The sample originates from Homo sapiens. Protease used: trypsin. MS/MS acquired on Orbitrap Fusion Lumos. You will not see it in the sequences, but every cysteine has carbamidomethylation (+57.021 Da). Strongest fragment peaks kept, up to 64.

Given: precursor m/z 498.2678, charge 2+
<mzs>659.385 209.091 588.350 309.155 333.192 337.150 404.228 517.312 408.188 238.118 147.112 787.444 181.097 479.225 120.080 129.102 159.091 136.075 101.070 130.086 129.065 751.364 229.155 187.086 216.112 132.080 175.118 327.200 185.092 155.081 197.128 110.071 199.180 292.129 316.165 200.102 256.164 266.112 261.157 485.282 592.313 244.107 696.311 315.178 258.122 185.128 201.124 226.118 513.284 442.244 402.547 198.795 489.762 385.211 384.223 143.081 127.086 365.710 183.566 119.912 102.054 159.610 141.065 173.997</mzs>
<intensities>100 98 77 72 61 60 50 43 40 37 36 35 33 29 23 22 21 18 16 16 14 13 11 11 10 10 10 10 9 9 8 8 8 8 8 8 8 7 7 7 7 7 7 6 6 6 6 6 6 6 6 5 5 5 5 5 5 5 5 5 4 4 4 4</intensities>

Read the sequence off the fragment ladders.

Precursor m/z 498.2678, charge 2+, neutral mass 994.521 Da.

y series, reading in from the C-terminus, initial value water plus a proton (19.018):
y1 147.112: +128.094 = K
y2 333.192: +186.080 = W
y3 404.228: +71.036 = A
y4 517.312: +113.084 = L/I
y5 588.350: +71.038 = A
y6 659.385: +71.035 = A
y? 787.444: +128.059 = tentatively Q, or A + G, order unknown
Spacing between the final y ion and MH+: 208.08 = tentatively A + H, order unknown

The b-ion series, read from the N-terminus, with a start of 1.007 (one proton):
b2 209.091: +208.084 = tentatively A + H, order unknown
b3 266.112: +57.021 = G
b4 337.150: +71.038 = A
b5 408.188: +71.038 = A
b6 479.225: +71.037 = A
b7 592.313: +113.088 = L/I
MH+ less water exceeds the last b ion by 385.20, corresponding to an open gap

Together the steps give [208.084]GAAALAWK, with each open stretch written as its mass. I and L are not distinguished.

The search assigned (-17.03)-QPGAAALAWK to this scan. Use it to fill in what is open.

(-17.03)-QP weighs 208.085, for the gap of 208.084.
The peptide's calculated mass is 994.524 Da.

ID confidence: 99%
Assigned peaks: 101.070 [Q immonium], 127.086 [int PG-CO], 129.065 [int GA], 129.102 [y1-H2O+], 130.086 [y1-NH3+], 143.081 [int AA], 147.112 [y1+], 155.081 [int PG], 159.091 [W immonium], 181.097 [a2+], 185.128 [int AL], 200.102 [int GAA], 209.091 [b2+], 226.118 [int PGA], 238.118 [a3+], 256.164 [int AAL], 258.122 [int AW], 266.112 [b3+], 309.155 [a4+], 315.178 [y2-H2O+], 316.165 [y2-NH3+], 327.200 [int AAAL], 333.192 [y2+], 337.150 [b4+], 404.228 [y3+], 408.188 [b5+], 442.244 [int ALAW], 479.225 [b6+], 517.312 [y4+], 588.350 [y5+], 592.313 [b7+], 659.385 [y6+], 787.444 [y8+]